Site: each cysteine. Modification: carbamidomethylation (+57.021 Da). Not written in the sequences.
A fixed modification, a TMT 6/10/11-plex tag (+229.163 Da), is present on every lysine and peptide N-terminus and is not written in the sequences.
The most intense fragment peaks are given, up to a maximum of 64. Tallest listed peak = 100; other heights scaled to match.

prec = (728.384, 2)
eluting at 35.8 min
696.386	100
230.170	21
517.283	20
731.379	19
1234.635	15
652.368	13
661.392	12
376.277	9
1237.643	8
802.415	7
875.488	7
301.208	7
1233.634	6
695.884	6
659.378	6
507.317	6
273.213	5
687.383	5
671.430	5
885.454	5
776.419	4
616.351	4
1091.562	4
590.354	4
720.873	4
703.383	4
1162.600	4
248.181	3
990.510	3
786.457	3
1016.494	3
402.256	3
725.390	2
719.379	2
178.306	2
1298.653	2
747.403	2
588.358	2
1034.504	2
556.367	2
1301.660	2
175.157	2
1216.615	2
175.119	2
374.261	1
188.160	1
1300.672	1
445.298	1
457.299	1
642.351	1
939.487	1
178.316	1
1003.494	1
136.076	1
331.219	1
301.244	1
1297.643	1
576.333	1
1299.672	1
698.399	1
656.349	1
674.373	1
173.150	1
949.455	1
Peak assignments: 376.277: y1 +K, 507.317: y2 +M, 725.390: y4 +AM(ox), 939.487: y6 +VD, 301.208: b1 +A, 402.256: b2 +T, 517.283: b3 +D, 616.351: b4 +V, 731.379: b5 +D, 802.415: b6 +A, 949.455: b7 +M(ox), 590.354: y3-CH4SO, 661.392: y4-CH4SO, 776.419: y5-CH4SO, 875.488: y6-CH4SO, 990.510: y7-CH4SO, 1091.562: y8-CH4SO, 885.454: b7-CH4SO, 1016.494: b8-CH4SO, 273.213: a1, 374.261: a2, 588.358: a4, 703.383: a5, 696.386: p-CH4SO(2+), 719.379: p-H2O(2+), 230.170: tag ion
First choice: ATDVDAM(ox)MK, 0.99
Calculated mass: 1454.7515 Da | Matched intensity: 69% | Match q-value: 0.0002 | Observed mass: 1454.753 Da | Residues the ladder does not order: none

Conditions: Sample: Arabidopsis thaliana. The sample: strain: Col-4; material: seedlings; genotype: wild type; medium: half-strength Murashige and Skoog, 1% sucrose, agar; fraction: 5. The peptides result from digestion with trypsin. Fragmentation by HCD; spectra measured on Orbitrap Fusion Lumos.